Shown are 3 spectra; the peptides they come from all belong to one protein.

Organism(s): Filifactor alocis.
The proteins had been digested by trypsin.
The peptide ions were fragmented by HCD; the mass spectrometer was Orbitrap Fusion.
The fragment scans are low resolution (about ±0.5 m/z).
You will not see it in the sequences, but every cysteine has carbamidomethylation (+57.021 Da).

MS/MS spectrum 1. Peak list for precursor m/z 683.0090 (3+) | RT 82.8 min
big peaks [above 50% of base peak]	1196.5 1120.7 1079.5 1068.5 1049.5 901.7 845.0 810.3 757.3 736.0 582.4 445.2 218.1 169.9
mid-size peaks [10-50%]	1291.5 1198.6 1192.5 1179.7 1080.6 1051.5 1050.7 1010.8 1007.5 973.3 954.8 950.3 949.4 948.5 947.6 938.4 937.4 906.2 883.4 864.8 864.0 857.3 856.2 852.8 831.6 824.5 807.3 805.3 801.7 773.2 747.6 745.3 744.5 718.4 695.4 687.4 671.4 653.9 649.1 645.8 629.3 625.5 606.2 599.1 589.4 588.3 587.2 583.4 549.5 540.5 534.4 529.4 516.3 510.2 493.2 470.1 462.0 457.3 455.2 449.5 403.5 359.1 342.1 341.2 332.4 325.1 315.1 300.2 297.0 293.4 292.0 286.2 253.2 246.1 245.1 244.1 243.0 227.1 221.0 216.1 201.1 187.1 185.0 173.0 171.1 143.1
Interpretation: NMLSNYQQMLEIHLNAK
How sure: high
Fragment ions: 218.1: y2+; 246.1: b2+; 359.1: b3+; 445.2: y4+; 582.4: y5+; 583.4: y5+ 13C; 695.4: y6+; 744.5: y12++; 801.7: y13++ or b13++; 824.5: y7+; 845.0: y14++; 901.7: y15++; 937.4: y8+; 938.4: y8+ 13C; 1068.5: y9+; 1196.5: y10+

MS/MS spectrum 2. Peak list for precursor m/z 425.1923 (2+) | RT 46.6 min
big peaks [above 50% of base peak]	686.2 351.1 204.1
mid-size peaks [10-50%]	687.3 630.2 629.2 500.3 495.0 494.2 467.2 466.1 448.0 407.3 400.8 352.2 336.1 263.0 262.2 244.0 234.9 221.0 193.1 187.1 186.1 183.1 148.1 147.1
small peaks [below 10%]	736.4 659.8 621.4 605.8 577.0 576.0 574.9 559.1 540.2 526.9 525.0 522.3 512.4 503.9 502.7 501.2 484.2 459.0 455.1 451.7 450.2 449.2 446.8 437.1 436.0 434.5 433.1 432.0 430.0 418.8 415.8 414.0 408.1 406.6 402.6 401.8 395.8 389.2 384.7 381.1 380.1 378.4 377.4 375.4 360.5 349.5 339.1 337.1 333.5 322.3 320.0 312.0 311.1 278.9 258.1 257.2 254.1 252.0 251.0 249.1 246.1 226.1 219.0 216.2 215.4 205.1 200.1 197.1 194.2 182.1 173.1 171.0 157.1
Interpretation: YGYDFGK
How sure: high
Fragment ions: 147.1: y1+; 186.1: y2-H2O+; 193.1: a2+; 204.1: y2+; 221.0: b2+; 351.1: y3+; 352.2: y3+ 13C; 466.1: y4+; 629.2: y5+; 630.2: y5+ 13C; 686.2: y6+; 687.3: y6+ 13C

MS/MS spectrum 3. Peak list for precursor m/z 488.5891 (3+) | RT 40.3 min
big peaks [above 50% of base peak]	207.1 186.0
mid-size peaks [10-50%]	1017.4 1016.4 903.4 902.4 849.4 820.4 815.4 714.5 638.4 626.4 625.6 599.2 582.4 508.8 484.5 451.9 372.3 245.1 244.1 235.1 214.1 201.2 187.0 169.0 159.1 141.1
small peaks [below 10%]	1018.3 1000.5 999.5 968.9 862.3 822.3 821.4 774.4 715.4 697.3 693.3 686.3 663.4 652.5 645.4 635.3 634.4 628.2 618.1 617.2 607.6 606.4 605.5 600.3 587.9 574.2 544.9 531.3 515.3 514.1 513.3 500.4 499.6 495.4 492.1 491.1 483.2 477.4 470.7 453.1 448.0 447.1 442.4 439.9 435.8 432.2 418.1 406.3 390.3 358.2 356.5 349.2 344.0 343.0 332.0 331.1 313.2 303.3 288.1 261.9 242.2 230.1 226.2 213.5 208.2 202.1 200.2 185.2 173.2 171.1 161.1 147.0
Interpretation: NVSFNSTDNLKPK
How sure: high
Fragment ions: 147.0: y1+; 186.0: a2+; 214.1: b2+; 244.1: y2+; 372.3: y3+; 451.9: y8++; 508.8: y9++; 582.4: y10++ or y5-NH3+; 599.2: y5+; 600.3: y5+ 13C; 625.6: y11++; 714.5: y6+; 715.4: y6+ 13C; 815.4: y7+; 902.4: y8+; 903.4: y8+ 13C; 1016.4: y9+; 1017.4: y9+ 13C

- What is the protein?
  YARHG domain-containing protein (HMPREF0389_00019, D6GR15).

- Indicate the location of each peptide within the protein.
  NMLSNYQQMLEIHLNAK (78-94), NVSFNSTDNLKPK (110-122), YGYDFGK (263-269).

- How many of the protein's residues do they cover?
  In residues: 37 of 319, or 12%.